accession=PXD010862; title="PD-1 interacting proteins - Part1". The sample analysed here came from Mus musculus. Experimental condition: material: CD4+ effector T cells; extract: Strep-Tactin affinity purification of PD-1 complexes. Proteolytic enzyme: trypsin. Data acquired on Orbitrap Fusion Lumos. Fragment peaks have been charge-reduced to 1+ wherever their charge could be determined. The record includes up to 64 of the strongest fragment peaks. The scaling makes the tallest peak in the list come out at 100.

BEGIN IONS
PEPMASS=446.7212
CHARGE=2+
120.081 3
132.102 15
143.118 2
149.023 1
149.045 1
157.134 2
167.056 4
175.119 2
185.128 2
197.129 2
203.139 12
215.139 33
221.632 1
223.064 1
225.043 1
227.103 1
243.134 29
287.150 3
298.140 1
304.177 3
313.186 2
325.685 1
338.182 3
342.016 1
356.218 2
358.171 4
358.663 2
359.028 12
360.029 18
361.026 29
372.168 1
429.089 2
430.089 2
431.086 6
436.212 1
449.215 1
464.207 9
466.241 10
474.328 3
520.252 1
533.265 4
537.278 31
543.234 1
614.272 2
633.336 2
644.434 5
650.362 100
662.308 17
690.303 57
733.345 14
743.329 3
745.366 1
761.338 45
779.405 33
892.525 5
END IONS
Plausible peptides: {"FRC(cam)PEAL": "tentative", "FRC(cam)PEAI": "tentative"}
Measured neutral mass: 891.428 Da
Peaks accounted for for the first candidate:
ion	m/z
y1	132.102
y2	203.139
y6	745.366
b2	304.177
b3	464.207
b5	690.303
b6	761.338
y2-H2O	185.128
b2-NH3	287.150
b6-H2O	743.329
b6-H2O++	372.168
a3	436.212
a5	662.308
a6	733.345
int(PEA)	298.140
int(RC(cam)PE)	543.234
immonium F	120.081